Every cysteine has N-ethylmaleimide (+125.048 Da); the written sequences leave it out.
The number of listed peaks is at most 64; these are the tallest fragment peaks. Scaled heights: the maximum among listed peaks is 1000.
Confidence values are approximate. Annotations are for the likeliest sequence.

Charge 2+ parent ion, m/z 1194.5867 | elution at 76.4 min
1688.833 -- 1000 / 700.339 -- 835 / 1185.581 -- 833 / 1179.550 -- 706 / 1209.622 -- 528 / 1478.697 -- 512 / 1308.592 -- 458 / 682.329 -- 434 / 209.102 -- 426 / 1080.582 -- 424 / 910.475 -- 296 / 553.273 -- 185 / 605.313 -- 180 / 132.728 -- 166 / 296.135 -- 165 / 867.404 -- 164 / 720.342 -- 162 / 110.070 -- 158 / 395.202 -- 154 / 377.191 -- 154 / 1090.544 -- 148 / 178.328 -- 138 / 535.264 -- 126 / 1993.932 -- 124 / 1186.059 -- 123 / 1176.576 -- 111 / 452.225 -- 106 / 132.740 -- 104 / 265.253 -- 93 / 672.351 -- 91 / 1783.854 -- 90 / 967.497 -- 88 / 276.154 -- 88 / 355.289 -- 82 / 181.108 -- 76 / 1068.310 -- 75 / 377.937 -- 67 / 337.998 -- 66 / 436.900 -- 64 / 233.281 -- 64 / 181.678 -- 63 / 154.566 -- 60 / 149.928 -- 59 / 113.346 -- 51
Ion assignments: immonium H at 110.070 | a2 at 181.108 | b2 at 209.102 | y2 at 276.154 | b3 at 296.135 | b4-H2O at 377.191 | b4 at 395.202 | b5 at 452.225 | b6-H2O at 535.264 | b6 at 553.273 | y5 at 605.313 | b7-H2O at 682.329 | b7 at 700.339 | y6 at 720.342 | y7 at 867.404 | b9 at 910.475 | b10 at 967.497 | b11 at 1080.582 | y20 2+ at 1090.544 | y10 at 1179.550 | precursor-H2O 2+ at 1185.581 | b12 at 1209.622 | y11 at 1308.592 | y13 at 1478.697 | y15 at 1688.833 | b17 at 1783.854
Best hit: HASVGTFPIGIEPSQFDESLEK
How sure: 0.99
PTMs: none
Molecular formula: C107H162N26O36
Calculated monoisotopic mass: 2387.1645 Da
Explained intensity: 84%
Bonds covered: 14 of 21
Residues whose order the peaks leave open: H1-A2, P8-I9, P13-Q15, E18-L20, E21-K22

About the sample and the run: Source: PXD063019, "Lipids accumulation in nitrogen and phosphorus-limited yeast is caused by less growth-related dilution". Species listed for the study: Yarrowia lipolytica and Rhodotorula toruloides. Experimental condition: strain: IFO0880; material: cells; method: label-free data-dependent acquisition, Orbitrap Fusion Lumos. Peptides were generated by digestion with trypsin. Tandem mass spectra were obtained by HCD.